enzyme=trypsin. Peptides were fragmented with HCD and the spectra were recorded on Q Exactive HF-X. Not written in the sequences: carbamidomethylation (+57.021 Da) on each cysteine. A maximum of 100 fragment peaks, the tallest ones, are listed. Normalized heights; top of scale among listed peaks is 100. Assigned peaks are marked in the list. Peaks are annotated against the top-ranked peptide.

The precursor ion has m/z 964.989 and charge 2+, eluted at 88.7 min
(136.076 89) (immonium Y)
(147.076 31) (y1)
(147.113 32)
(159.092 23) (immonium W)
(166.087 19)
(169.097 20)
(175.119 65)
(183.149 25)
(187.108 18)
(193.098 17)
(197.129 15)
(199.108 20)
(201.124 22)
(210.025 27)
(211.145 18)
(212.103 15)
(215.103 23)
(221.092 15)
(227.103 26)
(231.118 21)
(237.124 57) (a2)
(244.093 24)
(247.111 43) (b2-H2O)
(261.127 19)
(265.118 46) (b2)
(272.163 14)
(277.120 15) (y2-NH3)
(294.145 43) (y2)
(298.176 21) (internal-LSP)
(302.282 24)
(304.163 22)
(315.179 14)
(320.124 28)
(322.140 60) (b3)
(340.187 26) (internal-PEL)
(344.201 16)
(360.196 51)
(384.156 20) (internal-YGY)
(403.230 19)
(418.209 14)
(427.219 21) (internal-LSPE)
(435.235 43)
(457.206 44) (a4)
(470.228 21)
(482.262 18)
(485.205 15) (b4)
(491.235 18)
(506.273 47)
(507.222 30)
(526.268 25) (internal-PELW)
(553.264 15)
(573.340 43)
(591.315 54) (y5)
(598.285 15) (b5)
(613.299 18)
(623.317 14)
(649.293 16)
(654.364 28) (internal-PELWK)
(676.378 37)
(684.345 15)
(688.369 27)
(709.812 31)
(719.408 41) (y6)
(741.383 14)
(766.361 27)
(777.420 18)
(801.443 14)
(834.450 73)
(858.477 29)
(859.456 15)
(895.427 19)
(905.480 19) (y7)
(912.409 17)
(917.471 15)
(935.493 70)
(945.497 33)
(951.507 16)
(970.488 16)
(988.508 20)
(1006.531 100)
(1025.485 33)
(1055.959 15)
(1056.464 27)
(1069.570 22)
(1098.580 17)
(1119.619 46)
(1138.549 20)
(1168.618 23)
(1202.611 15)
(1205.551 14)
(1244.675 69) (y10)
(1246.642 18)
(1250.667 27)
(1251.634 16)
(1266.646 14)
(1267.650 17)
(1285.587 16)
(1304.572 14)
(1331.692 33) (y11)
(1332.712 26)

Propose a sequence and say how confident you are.
TYGYLSPELWKPTVFQ
Match probability: 99%

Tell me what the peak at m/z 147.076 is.
The ion y1 gives the peak at m/z 147.076; it corresponds to the last residue (Q), charge 1+.

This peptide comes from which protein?
Small ribosomal subunit protein uS5 (Esi_0345_0012, D7FYI4), residues 244 to 259.

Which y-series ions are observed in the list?
y1, y2, y5, y6, y7, y10 and y11.

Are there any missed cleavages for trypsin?
Count: 0.